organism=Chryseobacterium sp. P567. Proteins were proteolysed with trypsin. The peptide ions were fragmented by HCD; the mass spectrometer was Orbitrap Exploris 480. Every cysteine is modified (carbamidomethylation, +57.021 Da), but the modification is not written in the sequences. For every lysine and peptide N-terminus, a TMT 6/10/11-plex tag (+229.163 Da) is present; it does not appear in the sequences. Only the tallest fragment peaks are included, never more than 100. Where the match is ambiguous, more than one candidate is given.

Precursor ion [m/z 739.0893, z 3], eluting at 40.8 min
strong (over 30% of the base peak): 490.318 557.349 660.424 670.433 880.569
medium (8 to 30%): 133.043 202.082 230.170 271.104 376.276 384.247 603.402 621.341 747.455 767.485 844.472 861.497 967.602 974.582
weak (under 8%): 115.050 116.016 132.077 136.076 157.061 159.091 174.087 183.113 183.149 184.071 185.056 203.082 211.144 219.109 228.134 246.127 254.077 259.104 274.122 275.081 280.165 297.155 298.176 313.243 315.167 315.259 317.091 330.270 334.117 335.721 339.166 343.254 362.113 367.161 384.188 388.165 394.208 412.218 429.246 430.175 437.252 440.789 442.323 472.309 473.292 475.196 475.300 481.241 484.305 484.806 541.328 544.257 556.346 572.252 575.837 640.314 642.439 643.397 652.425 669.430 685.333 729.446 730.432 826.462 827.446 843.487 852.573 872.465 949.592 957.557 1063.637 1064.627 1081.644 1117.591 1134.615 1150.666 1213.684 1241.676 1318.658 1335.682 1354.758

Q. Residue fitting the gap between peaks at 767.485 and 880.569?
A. The spacing comes out at 113.084. That corresponds to leucine or isoleucine (L/I), residue mass 113.084.

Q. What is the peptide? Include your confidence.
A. LVDIPISNCLNSGLNK, high

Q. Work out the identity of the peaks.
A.
m/z 133.04: imm(C(cam))
m/z 174.09: int SN-CO
m/z 183.15: int IP-CO
m/z 184.07: int SN-H2O
m/z 202.08: int SN
m/z 211.14: int IP
m/z 228.13: int LN
m/z 230.17: whole tag
m/z 246.13: int CL-CO
m/z 259.10: int NSG
m/z 274.12: int CL
m/z 275.08: int NC
m/z 280.17: int PIS-H2O
m/z 297.16: int ISN-H2O
m/z 298.18: int PIS
m/z 315.17: int ISN
m/z 315.26: a1
m/z 343.25: b1
m/z 362.11: int SNC
m/z 376.28: y1
m/z 388.17: int NCL
m/z 412.22: int PISN
m/z 442.32: b2
m/z 472.31: y2-H2O
m/z 473.29: y2-NH3
m/z 475.20: int ISNC
m/z 490.32: y2
m/z 557.35: b3
m/z 572.25: int PISNC
m/z 603.40: y3
m/z 642.44: a4
m/z 643.40: y4-NH3
m/z 652.43: b4-H2O
m/z 660.42: y4
m/z 670.43: b4
m/z 685.33: int PISNCL
m/z 729.45: y5-H2O
m/z 730.43: y5-NH3
m/z 747.46: y5
m/z 767.49: b5
m/z 843.49: y6-H2O
m/z 844.47: y6-NH3
m/z 852.57: a6
m/z 861.50: y6
m/z 880.57: b6
m/z 949.59: b7-H2O
m/z 957.56: y7-NH3
m/z 967.60: b7
m/z 974.58: y7
m/z 1063.64: b8-H2O
m/z 1064.63: b8-NH3
m/z 1081.64: b8
m/z 1117.59: y8-NH3
m/z 1134.62: y8
m/z 1213.68: a9
m/z 1241.68: b9
m/z 1318.66: y10-NH3
m/z 1335.68: y10
m/z 1354.76: b10